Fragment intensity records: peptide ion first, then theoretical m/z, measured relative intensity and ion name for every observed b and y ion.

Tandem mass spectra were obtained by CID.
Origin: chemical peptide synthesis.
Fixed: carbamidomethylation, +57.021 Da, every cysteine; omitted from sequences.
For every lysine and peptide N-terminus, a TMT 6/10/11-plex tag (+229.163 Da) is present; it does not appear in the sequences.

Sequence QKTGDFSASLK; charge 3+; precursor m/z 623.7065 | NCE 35
> 358.229 | 4 (b1)
> 376.276 | 7 (y1)
> 408.771 | 2 (b3++)
> 437.282 | 1 (b4++)
> 489.360 | 5 (y2)
> 494.795 | 100 (b5++)
> 568.329 | 10 (b6++)
> 576.392 | 12 (y3)
> 577.816 | 4 (y9++)
> 611.845 | 13 (b7++)
> 647.429 | 16 (y4)
> 690.880 | 7 (b9++)
> 734.461 | 5 (y5)
> 747.422 | 4 (b10++)
> 756.445 | 7 (y10++)
> 881.529 | 24 (y6)
> 988.583 | 1 (b5)

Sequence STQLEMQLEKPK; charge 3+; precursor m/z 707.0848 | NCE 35
> 317.202 | 5 (b1)
> 376.276 | 16 (y1)
> 415.797 | 28 (y3++)
> 418.250 | 4 (b2)
> 473.328 | 79 (y2)
> 480.318 | 8 (y4++)
> 536.860 | 10 (y5++)
> 546.308 | 15 (b3)
> 600.889 | 6 (y6++)
> 659.393 | 14 (b4)
> 666.410 | 34 (y7++)
> 730.931 | 10 (y8++)
> 787.473 | 11 (y9++)
> 788.435 | 45 (b5)
> 823.963 | 100 (b10++)
> 830.586 | 11 (y3)
> 851.502 | 6 (y10++)
> 872.489 | 3 (b11++)
> 902.026 | 10 (y11++)
> 919.476 | 10 (b6)
> 959.629 | 13 (y4)
> 1047.534 | 14 (b7)
> 1072.713 | 9 (y5)
> 1160.618 | 8 (b8)
> 1200.772 | 2 (y6)
> 1289.661 | 15 (b9)
> 1331.812 | 2 (y7)
> 1460.855 | 1 (y8)
> 1646.919 | 2 (b10)

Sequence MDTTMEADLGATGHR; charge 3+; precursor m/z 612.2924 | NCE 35
> 299.656 | 4 (y6++)
> 312.178 | 2 (y2)
> 356.198 | 10 (y7++)
> 369.199 | 10 (y3)
> 413.712 | 3 (y8++)
> 449.230 | 5 (y9++)
> 470.247 | 28 (y4)
> 476.238 | 3 (b2)
> 513.752 | 38 (y10++)
> 541.284 | 17 (y5)
> 577.285 | 6 (b3)
> 579.272 | 5 (y11++)
> 598.306 | 100 (y6)
> 678.333 | 26 (b4)
> 680.320 | 4 (y13++)
> 711.390 | 16 (y7)
> 809.373 | 27 (b5)
> 826.417 | 17 (y8)
> 830.879 | 5 (b14++)
> 897.454 | 8 (y9)
> 938.416 | 12 (b6)
> 1009.453 | 5 (b7)
> 1026.496 | 2 (y10)
> 1124.480 | 23 (b8)
> 1237.564 | 2 (b9)

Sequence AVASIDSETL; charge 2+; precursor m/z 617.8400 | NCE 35
> 233.150 | 36 (y2)
> 301.207 | 4 (b1)
> 362.192 | 4 (y3)
> 400.276 | 7 (b2)
> 449.224 | 4 (y4)
> 471.313 | 7 (b3)
> 558.345 | 7 (b4)
> 564.251 | 14 (y5)
> 671.429 | 25 (b5)
> 677.335 | 4 (y6)
> 764.367 | 7 (y7)
> 786.456 | 21 (b6)
> 835.404 | 7 (y8)
> 873.488 | 11 (b7)
> 1002.531 | 100 (b8)

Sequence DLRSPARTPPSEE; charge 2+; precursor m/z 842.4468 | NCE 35
> 345.197 | 4 (b1)
> 461.188 | 1 (y4)
> 558.241 | 9 (y5)
> 614.382 | 2 (b3)
> 659.288 | 2 (y6)
> 670.352 | 100 (y12++)
> 704.399 | 1 (b11++)
> 768.920 | 16 (b12++)
> 798.467 | 2 (b5)
> 983.479 | 5 (y9)
> 1025.605 | 1 (b7)
> 1070.511 | 6 (y10)
> 1339.696 | 3 (y12)

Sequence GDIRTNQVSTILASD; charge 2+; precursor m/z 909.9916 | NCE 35
> 402.219 | 29 (b2)
> 515.303 | 3 (b3)
> 518.282 | 1 (y5)
> 557.314 | 5 (b8++)
> 600.830 | 6 (b9++)
> 651.354 | 35 (b10++)
> 671.404 | 4 (b4)
> 706.362 | 2 (y7)
> 707.896 | 66 (b11++)
> 709.386 | 12 (y13++)
> 764.438 | 100 (b12++)
> 766.899 | 2 (y14++)
> 772.451 | 4 (b5)
> 799.957 | 87 (b13++)
> 805.430 | 2 (y8)
> 843.473 | 54 (b14++)
> 886.494 | 4 (b6)
> 1014.553 | 4 (b7)
> 1113.621 | 5 (b8)
> 1200.653 | 3 (b9)
> 1301.701 | 2 (b10)
> 1304.680 | 2 (y12)
> 1414.785 | 4 (b11)
> 1417.765 | 23 (y13)
> 1527.869 | 2 (b12)

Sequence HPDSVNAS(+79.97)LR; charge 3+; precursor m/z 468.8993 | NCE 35
> 175.119 | 21 (y1)
> 228.104 | 4 (y3++)
> 232.645 | 6 (b2++)
> 263.623 | 2 (y4++)
> 288.203 | 36 (y2)
> 290.158 | 73 (b3++)
> 320.644 | 9 (y5++)
> 333.674 | 34 (b4++)
> 367.229 | 100 (b1)
> 370.179 | 13 (y6++)
> 383.208 | 48 (b5++)
> 413.695 | 10 (y7++)
> 440.230 | 65 (b6++)
> 455.201 | 39 (y3)
> 464.282 | 7 (b2)
> 471.208 | 2 (y8++)
> 475.748 | 4 (b7++)
> 519.734 | 82 (y9++)
> 526.238 | 11 (y4)
> 559.247 | 4 (b8++)
> 579.309 | 12 (b3)
> 615.789 | 21 (b9++)
> 640.281 | 53 (y5)
> 666.341 | 11 (b4)
> 739.350 | 4 (y6)
> 765.409 | 7 (b5)
> 826.382 | 19 (y7)
> 941.409 | 2 (y8)

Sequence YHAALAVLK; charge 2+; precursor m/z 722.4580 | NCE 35
> 330.236 | 7 (y4++)
> 336.687 | 2 (b4++)
> 376.276 | 70 (y1)
> 386.778 | 4 (y5++)
> 393.234 | 55 (b1)
> 422.297 | 2 (y6++)
> 428.748 | 8 (b6++)
> 457.815 | 6 (y7++)
> 478.282 | 1 (b7++)
> 489.360 | 71 (y2)
> 526.345 | 13 (y8++)
> 530.292 | 63 (b2)
> 534.824 | 4 (b8++)
> 588.428 | 61 (y3)
> 601.330 | 66 (b3)
> 659.465 | 100 (y4)
> 672.367 | 100 (b4)
> 772.549 | 62 (y5)
> 785.451 | 66 (b5)
> 843.586 | 85 (y6)
> 856.488 | 63 (b6)
> 914.624 | 71 (y7)
> 955.556 | 67 (b7)
> 1051.682 | 67 (y8)
> 1068.640 | 34 (b8)

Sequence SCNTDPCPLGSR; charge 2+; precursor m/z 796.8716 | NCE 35
> 317.202 | 2 (b1)
> 477.233 | 2 (b2)
> 529.309 | 4 (y5)
> 591.276 | 4 (b3)
> 692.323 | 4 (b4)
> 786.393 | 84 (y7)
> 807.350 | 100 (b5)
> 901.420 | 1 (y8)
> 1064.434 | 6 (b7)
> 1274.571 | 2 (b9)
> 1276.541 | 1 (y11)
> 1418.624 | 1 (b11)

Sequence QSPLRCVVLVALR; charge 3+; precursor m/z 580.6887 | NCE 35
> 175.119 | 11 (y1)
> 229.658 | 3 (y4++)
> 288.203 | 3 (y2)
> 335.734 | 2 (y6++)
> 358.229 | 10 (b1)
> 359.240 | 11 (y3)
> 385.268 | 3 (y7++)
> 406.253 | 15 (b5++)
> 445.261 | 21 (b2)
> 458.309 | 18 (y4)
> 465.284 | 3 (y8++)
> 486.268 | 14 (b6++)
> 535.803 | 15 (b7++)
> 542.314 | 6 (b3)
> 543.334 | 7 (y9++)
> 585.337 | 26 (b8++)
> 599.876 | 4 (y10++)
> 641.879 | 81 (b9++)
> 648.403 | 14 (y11++)
> 655.398 | 19 (b4)
> 670.461 | 38 (y6)
> 691.919 | 97 (y12++)
> 726.932 | 100 (b11++)
> 769.529 | 23 (y7)
> 783.474 | 36 (b12++)
> 811.499 | 1 (b5)
> 929.560 | 18 (y8)
> 1169.666 | 2 (b8)
> 1282.750 | 2 (b9)
> 1452.856 | 2 (b11)